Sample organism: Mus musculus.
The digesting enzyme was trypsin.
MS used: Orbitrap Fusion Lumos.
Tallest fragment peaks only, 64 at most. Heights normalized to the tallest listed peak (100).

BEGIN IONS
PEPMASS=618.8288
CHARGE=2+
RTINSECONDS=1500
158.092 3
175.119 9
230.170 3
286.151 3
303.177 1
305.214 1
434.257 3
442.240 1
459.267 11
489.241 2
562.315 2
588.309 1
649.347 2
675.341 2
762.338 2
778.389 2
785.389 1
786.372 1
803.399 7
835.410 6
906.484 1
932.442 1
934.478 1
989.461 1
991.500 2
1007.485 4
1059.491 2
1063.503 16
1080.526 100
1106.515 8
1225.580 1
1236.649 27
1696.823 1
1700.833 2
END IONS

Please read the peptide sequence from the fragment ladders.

Neutral precursor mass: 1235.643 Da, from m/z 618.8288 at charge 2+.

y ions read from the C-terminal end; the starting point is water plus a proton (19.018):
y1 175.119: +156.101 = R
y ion 303.177: +128.058 = possibly Q, or A + G (order not shown)
y ion 459.267: +156.090 = possibly R, or G + V (order not shown)
y ion 588.309: +129.042 = E
y ion 675.341: +87.032 = S
y ion 803.399: +128.058 = Q
Remaining mass between the last y ion and MH+: 433.25 = E with the terminal +304.21

b ions in order from the N-terminus, measured from a proton (1.007):
b1 434.257: +433.250 = E with the terminal +304.21
b2 562.315: +128.058 = Q
b3 649.347: +87.032 = S
b4 778.389: +129.042 = E
b5 835.410: +57.021 = G
b6 934.478: +99.068 = V
b7 991.500: +57.022 = G
Remaining mass between the last b ion and MH+ - H2O: 227.14 = possibly A + R, or L/I + N, or Q + V (order not shown)

Between the cleavages of b 991.500 and y 175.119, by the precursor mass: 71.04 = A

Peptide match [TMTpro]-EQSEGVGAR; calc. mass 1235.643 Da.

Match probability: 99%
Annotation: 1236.649 [prec] | 459.267 [y5] | 175.119 [y1] | 803.399 [y8] | 835.410 [b5] | 158.092 [y1-NH3] | 434.257 [b1] | 286.151 [y3-NH3] | 778.389 [b4] | 675.341 [y7] | 649.347 [b3] | 562.315 [b2] | 991.500 [b7] | 303.177 [y3] | 786.372 [y8-NH3] | 934.478 [b6] | 305.214 [tag ion] | 785.389 [y8-H2O] | 588.309 [y6] | 906.484 [a6] | 442.240 [y5-NH3]